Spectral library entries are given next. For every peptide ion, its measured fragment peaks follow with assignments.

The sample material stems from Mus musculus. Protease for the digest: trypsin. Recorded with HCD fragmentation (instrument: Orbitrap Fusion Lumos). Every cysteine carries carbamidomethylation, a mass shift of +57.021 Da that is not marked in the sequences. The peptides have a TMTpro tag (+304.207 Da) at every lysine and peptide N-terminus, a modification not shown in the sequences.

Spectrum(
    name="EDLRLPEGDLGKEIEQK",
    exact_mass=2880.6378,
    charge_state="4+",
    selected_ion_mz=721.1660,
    mz=[178.3717, 230.1700, 232.1766, 233.1801, 305.2143, 388.2879, 392.2463, 409.7381, 451.3199, 463.3198, 488.2252, 491.3148, 525.6146, 549.2839, 564.4037, 579.3274, 579.3787, 633.3891, 651.4357, 655.6557, 662.3675, 665.3519, 687.7205, 690.4154, 708.4205, 711.9465, 716.9130, 732.4569, 751.4849, 752.4856, 768.4298, 776.4526, 776.9808, 778.4607, 781.4195, 801.4435, 821.5048, 877.4998, 894.4105, 902.1685, 907.5070, 907.8406, 914.5253, 948.5823, 949.5856, 950.5886, 976.0522, 990.5823, 1049.6570, 1086.6166, 1087.1193, 1089.6272, 1180.5442, 1249.1848, 1277.6956, 1279.7596, 1280.1907, 1280.7600, 1281.1892, 1283.7703, 1284.1990, 1284.7749, 1285.7781, 1286.2069],
    RelativeIntensity=[108, 360, 75, 127, 221, 132, 333, 156, 811, 118, 154, 411, 148, 1000, 272, 94, 171, 87, 133, 74, 79, 352, 101, 72, 188, 93, 85, 143, 86, 139, 82, 81, 252, 760, 119, 83, 78, 101, 124, 119, 274, 760, 79, 144, 496, 541, 99, 109, 92, 73, 199, 266, 91, 84, 104, 201, 106, 333, 239, 256, 154, 275, 440, 359],
    annotation=["", "", "", "", "tag ion", "", "", "b4²⁺", "y1", "", "", "", "", "b2", "", "b7²⁺", "y2", "", "", "", "b3", "b9²⁺", "b13³⁺", "y3-H2O", "y3", "", "p-NH3⁴⁺", "int. LGKE", "", "", "b15³⁺", "", "y8²⁺", "y15³⁺", "", "b4-NH3", "y4", "", "", "", "", "", "b5-NH3", "", "", "", "y12²⁺", "", "", "", "", "", "", "", "", "", "", "", "", "", "", "", "", ""]
)
Est. probability: 99%

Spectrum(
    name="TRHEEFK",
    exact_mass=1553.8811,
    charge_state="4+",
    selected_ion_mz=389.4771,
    mz=[110.0713, 112.0869, 115.0866, 116.0705, 120.0807, 175.1187, 176.9944, 178.3719, 224.4803, 230.1699, 231.1124, 233.1798, 233.8118, 241.0816, 252.6764, 260.1820, 267.4946, 267.6875, 273.6876, 276.8261, 281.6849, 292.1840, 300.1770, 304.5050, 305.2141, 310.5085, 319.8402, 320.1982, 323.2246, 327.7037, 336.2170, 341.7012, 347.5242, 350.2144, 369.2616, 392.7408, 400.7381, 404.2823, 406.2227, 406.2617, 414.7355, 418.2975, 419.2399, 423.2882, 450.3166, 451.3195, 465.2594, 470.7431, 479.2569, 485.2814, 520.3406, 545.3358, 546.3566, 562.3625, 598.3875, 673.3430, 674.3449, 769.3761, 773.3896, 775.3931, 796.3687, 798.3719, 801.3841, 802.3885],
    RelativeIntensity=[367, 30, 34, 33, 1000, 109, 35, 68, 78, 87, 55, 38, 66, 43, 31, 33, 41, 30, 61, 54, 250, 29, 30, 35, 472, 55, 64, 45, 43, 64, 138, 112, 44, 423, 72, 69, 186, 38, 67, 53, 345, 63, 33, 40, 47, 863, 367, 37, 214, 34, 70, 67, 59, 172, 132, 34, 34, 57, 41, 41, 31, 34, 34, 43],
    annotation=["H immonium", "R-NH3 immonium", "", "", "F immonium", "", "", "", "", "", "", "", "b3³⁺", "", "", "", "", "", "", "b4³⁺", "b2²⁺", "", "", "", "tag ion", "", "b5³⁺", "", "", "", "", "b3-NH3²⁺", "", "b3²⁺", "", "", "", "", "b4-NH3²⁺", "b1", "b4²⁺", "", "", "", "", "y1", "", "b5-NH3²⁺", "b5²⁺", "", "", "b2-NH3", "", "b2", "y2", "", "", "", "", "", "", "", "", ""]
)
Est. probability: 99%